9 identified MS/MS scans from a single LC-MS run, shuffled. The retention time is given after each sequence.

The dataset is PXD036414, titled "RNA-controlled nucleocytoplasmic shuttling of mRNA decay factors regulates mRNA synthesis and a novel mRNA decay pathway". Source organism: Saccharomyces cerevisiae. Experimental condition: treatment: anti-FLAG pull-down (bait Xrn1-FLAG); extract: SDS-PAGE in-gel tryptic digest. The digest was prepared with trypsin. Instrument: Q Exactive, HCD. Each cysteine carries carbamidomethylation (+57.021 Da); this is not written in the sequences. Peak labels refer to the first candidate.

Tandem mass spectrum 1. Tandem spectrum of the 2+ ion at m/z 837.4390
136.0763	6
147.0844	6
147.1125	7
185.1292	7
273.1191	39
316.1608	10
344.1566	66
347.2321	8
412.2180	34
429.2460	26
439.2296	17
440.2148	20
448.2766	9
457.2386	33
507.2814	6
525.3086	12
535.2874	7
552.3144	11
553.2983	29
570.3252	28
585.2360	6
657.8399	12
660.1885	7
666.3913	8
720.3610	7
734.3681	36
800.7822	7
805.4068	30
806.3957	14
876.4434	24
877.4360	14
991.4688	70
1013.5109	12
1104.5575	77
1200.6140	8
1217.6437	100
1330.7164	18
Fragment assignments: 147.11 y1+, 185.13 int AI, 273.12 b3+, 316.16 a4+, 344.16 b4+, 347.23 y3+, 429.25 a5+, 439.23 b5-H2O+, 440.21 b5-NH3+, 448.28 y4+, 457.24 b5+, 552.31 b6-H2O+, 553.30 b6-NH3+, 570.33 b6+, 734.37 y7+, 805.41 y8+, 876.44 y9+, 991.47 y10+, 1104.56 y11+, 1200.61 y12-NH3+, 1217.64 y12+, 1330.72 y13+
Ranked matches:
1. TGNAILIDAAGNDTTVK (secure)
RT (min): 80.9

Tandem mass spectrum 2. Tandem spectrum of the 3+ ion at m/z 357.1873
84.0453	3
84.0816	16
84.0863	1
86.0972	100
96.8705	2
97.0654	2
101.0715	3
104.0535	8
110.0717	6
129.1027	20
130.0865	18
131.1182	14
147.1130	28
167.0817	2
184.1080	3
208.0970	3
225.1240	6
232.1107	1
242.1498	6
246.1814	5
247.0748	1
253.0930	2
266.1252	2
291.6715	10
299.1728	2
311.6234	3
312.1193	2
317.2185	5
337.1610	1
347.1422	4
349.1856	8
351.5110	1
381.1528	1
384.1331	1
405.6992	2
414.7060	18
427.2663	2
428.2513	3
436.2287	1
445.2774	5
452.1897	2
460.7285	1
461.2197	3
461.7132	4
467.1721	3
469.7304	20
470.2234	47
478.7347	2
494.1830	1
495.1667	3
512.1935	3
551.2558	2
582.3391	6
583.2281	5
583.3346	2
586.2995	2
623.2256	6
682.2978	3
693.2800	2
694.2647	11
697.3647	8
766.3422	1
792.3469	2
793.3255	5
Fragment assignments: 84.05 imm. Q-NH3, 84.08 imm. K-NH3, 86.10 imm. L/I, 101.07 imm. Q, 104.05 imm. M, 110.07 imm. H, 129.10 y1-H2O+, 130.09 y1-NH3+, 147.11 y1+, 225.12 b2-NH3+, 242.15 b2+, 246.18 y2+, 247.07 int MD, 253.09 int DH, 266.13 int HQ, 291.67 y5++, 299.17 int QAV, 317.22 y3+, 337.16 int HQA, 349.19 y6++, 351.51 p-NH3+++, 381.15 int DHQ, 384.13 int MDH, 405.70 y7-H2O++, 414.71 y7++, 427.27 y4-H2O+, 428.25 y4-NH3+, 436.23 int HQAV, 445.28 y4+, 452.19 int DHQA, 469.73 y8-H2O++, 470.22 y8-NH3++, 478.73 y8++, 512.19 int QMDH, 582.34 y5+, 697.36 y6+
Ranked matches:
1. LQMDHQAVK (secure)
RT (min): 52.4

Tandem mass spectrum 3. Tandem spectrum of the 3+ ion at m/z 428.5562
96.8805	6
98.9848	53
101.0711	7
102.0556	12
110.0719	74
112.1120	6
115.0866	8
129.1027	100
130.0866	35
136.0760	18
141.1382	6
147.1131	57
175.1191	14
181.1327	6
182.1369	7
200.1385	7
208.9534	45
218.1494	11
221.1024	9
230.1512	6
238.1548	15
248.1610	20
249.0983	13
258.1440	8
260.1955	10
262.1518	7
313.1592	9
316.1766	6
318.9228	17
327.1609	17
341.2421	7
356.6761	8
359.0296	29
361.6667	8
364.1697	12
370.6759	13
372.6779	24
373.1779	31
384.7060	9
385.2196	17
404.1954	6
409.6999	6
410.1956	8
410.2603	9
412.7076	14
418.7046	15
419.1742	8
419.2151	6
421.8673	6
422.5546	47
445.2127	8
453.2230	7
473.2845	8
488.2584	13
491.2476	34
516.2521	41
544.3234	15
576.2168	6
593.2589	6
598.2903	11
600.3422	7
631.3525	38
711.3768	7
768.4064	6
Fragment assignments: 110.07 imm. H, 175.12 y1+, 316.18 y6++, 327.16 b6++, 361.67 b7-H2O++, 370.68 b7++, 384.71 y7++, 422.55 p-H2O+++, 445.21 b4+, 473.28 y4+, 488.26 a5+, 516.25 b5+, 544.32 y5+, 631.35 y6+, 768.41 y7+
Ranked matches:
1. RSNSAHSALNAR (secure)
RT (min): 44.3

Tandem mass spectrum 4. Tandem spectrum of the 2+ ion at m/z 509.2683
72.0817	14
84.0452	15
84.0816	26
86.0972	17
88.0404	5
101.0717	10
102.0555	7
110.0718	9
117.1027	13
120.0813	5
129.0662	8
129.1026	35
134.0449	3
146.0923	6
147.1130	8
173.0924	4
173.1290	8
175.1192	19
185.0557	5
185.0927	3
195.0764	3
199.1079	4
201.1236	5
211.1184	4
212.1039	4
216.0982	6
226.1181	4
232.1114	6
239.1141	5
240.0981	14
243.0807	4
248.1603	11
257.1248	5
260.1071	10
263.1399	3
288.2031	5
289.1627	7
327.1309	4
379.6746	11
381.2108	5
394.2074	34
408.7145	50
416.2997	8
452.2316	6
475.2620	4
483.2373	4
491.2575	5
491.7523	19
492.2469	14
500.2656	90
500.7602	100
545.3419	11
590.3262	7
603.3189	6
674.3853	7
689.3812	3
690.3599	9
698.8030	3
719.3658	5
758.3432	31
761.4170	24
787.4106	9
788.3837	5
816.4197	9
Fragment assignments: 84.05 imm. E-H2O, 84.08 imm. K-NH3, 86.10 imm. L/I, 101.07 a1+, 102.06 imm. E, 175.12 y1+, 216.10 int QS, 239.11 b2-H2O+, 240.10 b2-NH3+, 257.12 b2+, 288.20 y2+, 327.13 b3-NH3+, 381.21 y6++, 416.30 y3+, 500.27 p-H2O++, 500.76 p-NH3++, 545.34 y4+, 674.39 y5+, 761.42 y6+
Ranked matches:
1. QQSEEKLR (secure)
RT (min): 44.6

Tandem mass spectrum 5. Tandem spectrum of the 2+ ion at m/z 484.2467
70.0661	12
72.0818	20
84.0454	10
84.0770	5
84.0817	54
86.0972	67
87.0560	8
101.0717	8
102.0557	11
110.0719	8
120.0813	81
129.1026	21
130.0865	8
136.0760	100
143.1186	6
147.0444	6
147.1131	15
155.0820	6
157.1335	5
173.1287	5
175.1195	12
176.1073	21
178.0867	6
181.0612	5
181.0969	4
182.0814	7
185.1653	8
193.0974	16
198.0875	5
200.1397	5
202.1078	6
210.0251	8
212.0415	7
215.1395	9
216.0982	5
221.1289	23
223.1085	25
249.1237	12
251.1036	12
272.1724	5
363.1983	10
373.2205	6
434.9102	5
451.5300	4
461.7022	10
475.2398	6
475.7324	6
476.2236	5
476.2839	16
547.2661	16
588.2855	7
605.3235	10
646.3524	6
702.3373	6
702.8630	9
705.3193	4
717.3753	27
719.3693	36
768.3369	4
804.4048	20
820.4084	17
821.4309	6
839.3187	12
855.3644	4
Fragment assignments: 84.05 imm. E-H2O, 86.10 imm. L/I, 87.06 imm. N, 102.06 imm. E, 120.08 imm. F, 175.12 y1+, 221.13 a2+, 249.12 b2+, 363.20 y3+, 475.24 p-H2O++, 475.73 p-NH3++, 476.28 y4+, 605.32 y5+, 702.34 y6-NH3+, 719.37 y6+, 820.41 y7+
Ranked matches:
1. FTNELSTR (secure)
RT (min): 62.5

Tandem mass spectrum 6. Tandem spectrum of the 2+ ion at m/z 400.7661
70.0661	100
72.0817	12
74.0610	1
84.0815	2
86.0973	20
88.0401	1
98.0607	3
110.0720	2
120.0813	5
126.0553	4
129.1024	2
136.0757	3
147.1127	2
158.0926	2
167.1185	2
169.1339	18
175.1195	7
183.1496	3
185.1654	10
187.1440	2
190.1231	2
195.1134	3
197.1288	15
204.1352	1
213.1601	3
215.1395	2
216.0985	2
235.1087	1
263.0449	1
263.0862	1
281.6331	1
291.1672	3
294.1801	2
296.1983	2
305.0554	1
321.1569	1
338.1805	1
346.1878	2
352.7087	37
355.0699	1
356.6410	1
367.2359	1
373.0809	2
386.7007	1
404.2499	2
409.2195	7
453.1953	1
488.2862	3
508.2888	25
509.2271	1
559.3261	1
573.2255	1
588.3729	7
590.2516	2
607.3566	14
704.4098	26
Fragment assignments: 72.08 imm. V, 84.08 imm. K-NH3, 86.10 imm. L/I, 129.10 y1-H2O+, 147.11 y1+, 185.17 a2+, 204.14 y2+, 213.16 b2+, 291.17 y3+, 404.25 y4+, 588.37 y6+
Ranked matches:
1. LVALISGK (secure)
RT (min): 75.1

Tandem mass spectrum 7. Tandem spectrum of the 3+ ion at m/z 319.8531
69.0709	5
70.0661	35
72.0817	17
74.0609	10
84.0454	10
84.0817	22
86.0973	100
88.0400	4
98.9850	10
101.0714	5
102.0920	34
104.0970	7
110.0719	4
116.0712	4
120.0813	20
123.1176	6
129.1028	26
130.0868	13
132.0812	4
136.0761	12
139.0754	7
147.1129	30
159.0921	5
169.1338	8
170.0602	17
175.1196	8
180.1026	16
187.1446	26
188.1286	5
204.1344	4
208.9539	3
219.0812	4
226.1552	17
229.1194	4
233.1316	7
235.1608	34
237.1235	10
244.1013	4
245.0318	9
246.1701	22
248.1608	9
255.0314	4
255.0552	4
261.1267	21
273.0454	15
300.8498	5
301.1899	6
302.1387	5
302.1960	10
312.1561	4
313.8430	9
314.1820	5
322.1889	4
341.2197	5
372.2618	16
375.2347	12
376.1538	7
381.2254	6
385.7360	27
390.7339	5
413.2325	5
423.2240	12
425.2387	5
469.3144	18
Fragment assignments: 70.07 imm. P, 74.06 y1++, 84.08 imm. K-NH3, 86.10 imm. L/I, 88.04 imm. D, 129.10 y1-H2O+, 130.09 y1-NH3+, 147.11 y1+, 233.13 a2+, 235.16 y4++, 261.13 b2+, 372.26 y3+, 376.15 int M[Oxidation]ID, 423.22 int IDPP, 425.24 b4-CH4SO+, 469.31 y4+
Ranked matches:
1. IM[Oxidation]IDPPKK (probable)
RT (min): 59.1

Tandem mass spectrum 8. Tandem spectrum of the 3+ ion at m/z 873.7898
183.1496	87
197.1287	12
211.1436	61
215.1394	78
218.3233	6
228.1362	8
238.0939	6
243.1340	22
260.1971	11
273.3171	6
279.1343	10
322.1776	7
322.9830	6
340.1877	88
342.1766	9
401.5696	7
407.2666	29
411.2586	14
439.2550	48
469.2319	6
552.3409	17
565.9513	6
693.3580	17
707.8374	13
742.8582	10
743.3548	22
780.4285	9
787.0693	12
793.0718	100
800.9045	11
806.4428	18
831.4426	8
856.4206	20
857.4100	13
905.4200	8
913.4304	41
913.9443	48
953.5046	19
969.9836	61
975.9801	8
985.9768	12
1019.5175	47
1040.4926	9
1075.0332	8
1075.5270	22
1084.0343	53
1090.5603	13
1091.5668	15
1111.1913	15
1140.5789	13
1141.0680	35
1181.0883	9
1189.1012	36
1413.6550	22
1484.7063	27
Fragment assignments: 183.15 int IP-CO, 211.14 int IP, 215.14 a2+, 228.14 int LN, 243.13 b2+, 260.20 y2+, 322.18 b3-H2O+, 340.19 b3+, 342.18 int LNN, 407.27 y3+, 439.26 int PLEV, 552.34 int PLEVL, 693.36 y6+, 742.86 y12++, 793.07 y20+++, 806.44 y7+, 856.42 y14++, 913.43 y15++, 953.50 y8+, 969.98 y16++, 1019.52 y17++, 1075.03 y18-H2O++, 1075.53 y18-NH3++, 1084.03 y18++, 1090.56 y9+, 1091.57 y9+ 13C, 1140.58 y19++, 1189.10 y20++, 1413.66 y11+, 1484.71 y12+
Ranked matches:
1. EIPLEVLNNLACYHFINGDFIK (probable)
RT (min): 107.9

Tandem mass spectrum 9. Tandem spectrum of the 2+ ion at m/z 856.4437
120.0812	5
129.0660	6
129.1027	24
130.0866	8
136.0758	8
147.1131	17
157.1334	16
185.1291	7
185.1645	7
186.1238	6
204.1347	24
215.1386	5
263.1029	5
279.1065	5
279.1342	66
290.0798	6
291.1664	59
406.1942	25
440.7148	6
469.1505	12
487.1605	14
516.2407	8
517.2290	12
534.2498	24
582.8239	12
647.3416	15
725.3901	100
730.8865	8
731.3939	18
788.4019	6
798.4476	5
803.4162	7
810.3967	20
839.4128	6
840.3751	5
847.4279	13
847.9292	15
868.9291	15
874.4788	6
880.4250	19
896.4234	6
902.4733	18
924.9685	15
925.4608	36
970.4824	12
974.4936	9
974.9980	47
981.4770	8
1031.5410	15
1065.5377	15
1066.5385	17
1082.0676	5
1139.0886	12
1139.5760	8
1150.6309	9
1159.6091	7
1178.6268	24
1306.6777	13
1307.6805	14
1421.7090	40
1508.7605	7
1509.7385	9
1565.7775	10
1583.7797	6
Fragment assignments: 120.08 imm. F, 129.10 y1-H2O+, 130.09 y1-NH3+, 136.08 imm. Y, 147.11 y1+, 186.12 y2-H2O+, 204.13 y2+, 263.10 b2+, 291.17 y3+, 406.19 y4+, 516.24 y5-H2O+, 517.23 y5-NH3+, 534.25 y5+, 582.82 y10++, 647.34 y6+, 725.39 y13++, 803.42 b7+, 810.40 y7+, 847.43 p-H2O++, 847.93 p-NH3++, 874.48 a8+, 902.47 b8+, 1065.54 b9+, 1066.54 b9+ 13C, 1150.63 a10+, 1178.63 b10+, 1306.68 b11+, 1307.68 b11+ 13C, 1421.71 b12+, 1565.78 b14+
Ranked matches:
1. FDLGDRVVYIQDSGK (probable)
RT (min): 87.1